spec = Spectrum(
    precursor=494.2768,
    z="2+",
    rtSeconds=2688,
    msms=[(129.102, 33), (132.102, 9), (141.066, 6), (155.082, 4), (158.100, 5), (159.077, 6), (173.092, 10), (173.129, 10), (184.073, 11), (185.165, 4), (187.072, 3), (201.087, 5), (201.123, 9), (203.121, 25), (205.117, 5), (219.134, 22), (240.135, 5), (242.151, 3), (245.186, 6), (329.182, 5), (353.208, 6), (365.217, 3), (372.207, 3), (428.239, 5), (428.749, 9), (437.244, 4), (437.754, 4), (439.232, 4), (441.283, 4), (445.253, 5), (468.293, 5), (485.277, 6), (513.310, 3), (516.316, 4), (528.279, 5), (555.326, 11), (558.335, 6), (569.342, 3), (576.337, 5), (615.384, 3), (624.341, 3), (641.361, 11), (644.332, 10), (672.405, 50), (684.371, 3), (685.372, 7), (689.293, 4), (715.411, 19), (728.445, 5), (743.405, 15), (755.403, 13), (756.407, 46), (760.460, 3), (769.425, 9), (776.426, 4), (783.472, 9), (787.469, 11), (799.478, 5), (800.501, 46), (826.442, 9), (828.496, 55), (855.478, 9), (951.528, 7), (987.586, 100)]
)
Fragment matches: y1 (132.102) | y2 (219.134) | y7 (787.469) | b2 (201.087) | b3 (329.182) | b5 (528.279) | b6 (641.361) | b7 (769.425) | y2-H2O (201.123) | b4-H2O (439.232) | b6-NH3 (624.341) | a2 (173.092) | precursor-H2O++ (485.277)
Possible peptides:
  AEKQALQSL [medium]
  SAAQVALQSL [very low]
Precursor neutral mass: 986.539 Da

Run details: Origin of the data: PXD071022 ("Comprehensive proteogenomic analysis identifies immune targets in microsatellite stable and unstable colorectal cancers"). Source species: Homo sapiens. Protease digestion: not performed. For these measurements the instrument was Orbitrap Ascend.